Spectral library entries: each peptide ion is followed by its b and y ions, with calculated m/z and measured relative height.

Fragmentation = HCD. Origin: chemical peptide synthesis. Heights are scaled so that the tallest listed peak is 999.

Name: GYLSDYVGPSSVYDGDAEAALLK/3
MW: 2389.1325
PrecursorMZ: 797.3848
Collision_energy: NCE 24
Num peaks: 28
147.113 110 y1
221.092 679 b2
260.197 69 y2
334.176 257 b3
373.281 86 y3
421.208 162 b4
501.759 93 y10++
515.355 100 y5
536.235 93 b5
583.290 217 y11++
644.398 126 y6
715.435 179 y7
768.383 407 y15++
796.894 997 y16++
798.367 285 b7
830.462 197 y8
846.428 78 y17++
855.388 97 b8
887.483 474 y9
927.960 107 y18++
985.473 88 y19++
1002.510 999 y10
1028.989 401 y20++
1085.531 315 y21++
1126.505 86 b11
1165.573 799 y11
1225.573 162 b12
1592.780 139 y16

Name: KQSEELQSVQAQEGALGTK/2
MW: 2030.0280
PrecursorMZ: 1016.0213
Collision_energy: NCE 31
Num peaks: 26
147.113 368 y1
248.160 246 y2
257.161 407 b2
305.182 971 y3
418.266 672 y4
473.235 230 b4
489.303 280 y5
546.325 991 y6
675.367 429 y7
715.362 575 b6
803.426 448 y8
807.392 229 b15++
843.421 630 b7
874.463 999 y9
930.453 202 b8
1002.521 746 y10
1029.521 486 b9
1101.590 472 y11
1157.580 254 b10
1188.622 981 y12
1228.617 345 b11
1316.680 568 y13
1429.765 392 y14
1558.807 211 y15
1613.777 219 b15
1774.882 253 y17

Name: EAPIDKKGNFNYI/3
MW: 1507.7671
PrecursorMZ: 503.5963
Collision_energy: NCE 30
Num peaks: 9
132.102 999 y1
201.087 206 b2
295.165 339 y2
477.256 117 b9++
549.783 77 y9++
607.812 137 b11++
654.851 640 y11++
690.370 103 y12++
1098.558 112 y9

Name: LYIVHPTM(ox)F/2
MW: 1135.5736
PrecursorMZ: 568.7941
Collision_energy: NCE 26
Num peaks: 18
166.086 102 y1
277.155 586 b2
313.122 58 y2
390.239 115 b3
412.737 14 b7++
414.169 21 y3
430.720 25 y7++
486.255 88 b8++
489.307 26 b4
511.222 307 y4
626.366 99 b5
648.281 150 y5
723.419 5 b6
747.349 265 y6
824.466 43 b7
860.433 999 y7
971.502 88 b8
1023.497 243 y8

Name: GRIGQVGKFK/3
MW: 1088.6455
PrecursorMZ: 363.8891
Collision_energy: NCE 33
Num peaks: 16
147.113 257 y1
211.642 8 y3++
214.130 515 b2
240.152 44 y4++
256.651 23 b5++
289.687 26 y5++
294.181 825 y2
327.214 142 b3
384.235 724 b4
422.276 88 y3
479.298 803 y4
512.294 999 b5
578.366 194 y5
611.362 37 b6
668.384 79 b7
796.479 19 b8

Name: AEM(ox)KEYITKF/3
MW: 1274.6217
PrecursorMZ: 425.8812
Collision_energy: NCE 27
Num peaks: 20
166.086 559 y1
201.087 431 b2
254.660 64 y4++
294.181 477 y2
303.134 61 b5++
336.192 56 y5++
348.122 84 b3
384.665 42 b6++
395.229 821 y3
464.761 202 y7++
476.217 80 b4
508.313 393 y4
538.278 999 y8++
555.779 49 b9++
602.800 356 y9++
605.260 256 b5
671.376 226 y5
768.323 346 b6
800.419 178 y6
928.514 145 y7

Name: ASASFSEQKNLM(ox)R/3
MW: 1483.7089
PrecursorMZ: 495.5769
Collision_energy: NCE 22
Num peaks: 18
159.076 217 b2
175.119 8 y1
230.114 13 b3
317.146 16 b4
322.154 5 y2
339.192 5 y5++
403.221 11 y6++
435.238 3 y3
464.214 3 b5
467.742 12 y7++
511.258 90 y8++
549.281 15 y4
584.793 182 y9++
628.309 540 y10++
663.827 999 y11++
677.376 5 y5
707.343 338 y12++
805.435 6 y6

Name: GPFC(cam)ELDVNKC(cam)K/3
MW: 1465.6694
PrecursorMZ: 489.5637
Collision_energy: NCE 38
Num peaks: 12
147.113 999 y1
155.081 656 b2
302.150 85 b3
307.143 466 y2
324.679 83 y5++
435.238 182 y3
549.281 291 y4
583.271 125 y9++
648.350 235 y5
763.377 254 y6
876.461 181 y7
1005.503 102 y8

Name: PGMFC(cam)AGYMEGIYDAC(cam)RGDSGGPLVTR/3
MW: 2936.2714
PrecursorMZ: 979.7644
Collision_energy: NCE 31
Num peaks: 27
155.081 893 b2
175.119 248 y1
276.167 35 y2
286.122 861 b3
433.190 285 b4
593.221 216 b5
637.817 46 y12++
664.258 278 b6
673.336 844 y13++
699.415 38 y7
721.280 90 b7
730.849 103 y14++
786.447 615 y8
812.381 168 y15++
868.923 42 y16++
884.343 102 b8
897.434 565 y17++
958.495 150 y10
961.955 354 y18++
1027.475 611 y19++
1109.007 241 y20++
1137.518 999 y21++
1144.426 33 b10
1173.036 823 y22++
1253.051 649 y23++
1326.586 286 y24++
1345.664 45 y13

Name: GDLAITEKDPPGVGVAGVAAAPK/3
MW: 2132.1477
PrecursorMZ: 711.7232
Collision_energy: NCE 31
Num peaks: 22
147.113 441 y1
244.166 930 y2
286.140 624 b3
315.203 185 y3
357.177 771 b4
386.240 169 y4
457.277 236 y5
470.261 530 b5
571.309 165 b6
595.848 875 y14++
613.367 737 y7
647.338 153 b13++
675.849 193 b14++
684.404 999 y8
717.409 310 y16++
781.930 198 y17++
832.454 305 y18++
840.494 770 y10
943.473 518 b9
996.584 182 y12
1190.689 258 y14
1194.600 194 b12

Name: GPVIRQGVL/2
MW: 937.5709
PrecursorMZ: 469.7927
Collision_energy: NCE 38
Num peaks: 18
132.102 322 y1
155.081 999 b2
231.170 41 y2
254.150 217 b3
262.171 11 b5++
288.192 4 y3
326.200 64 b6++
354.711 17 b7++
367.234 22 b4
416.250 21 y4
523.335 131 b5
572.352 543 y5
651.394 120 b6
685.436 988 y6
708.415 432 b7
784.504 752 y7
807.484 122 b8
881.557 10 y8

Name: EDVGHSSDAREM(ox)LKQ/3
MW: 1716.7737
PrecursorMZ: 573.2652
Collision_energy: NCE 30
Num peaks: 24
147.076 640 y1
245.077 304 b2
275.171 83 y2
344.145 32 b3
388.255 11 y3
401.167 19 b4
446.239 999 y7++
535.291 11 y4
538.226 113 b5
547.269 61 y9++
590.785 285 y10++
592.252 15 b11++
625.258 46 b6
659.314 191 y11++
664.333 99 y5
665.770 102 b12++
687.825 394 y12++
722.312 140 b13++
737.359 129 y13++
786.360 312 b14++
794.873 39 y14++
827.317 301 b8
891.472 8 y7
1180.563 26 y10

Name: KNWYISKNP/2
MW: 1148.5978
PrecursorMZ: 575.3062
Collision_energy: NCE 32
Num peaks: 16
116.071 999 y1
230.114 328 y2
243.145 151 b2
358.208 52 y3
429.224 145 b3
445.241 119 y4
460.753 22 b7++
517.775 494 b8++
592.288 137 b4
705.372 317 b5
721.388 61 y6
792.404 289 b6
907.467 107 y7
920.499 327 b7
1021.510 106 y8
1034.542 111 b8

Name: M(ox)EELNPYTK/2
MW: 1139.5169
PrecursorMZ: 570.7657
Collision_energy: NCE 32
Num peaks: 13
147.113 223 y1
248.160 474 y2
277.085 395 b2
406.128 378 b3
411.224 98 y3
508.277 999 y4
519.212 88 b4
622.320 383 y5
633.255 120 b5
730.308 54 b6
735.404 365 y6
864.446 446 y7
993.489 160 y8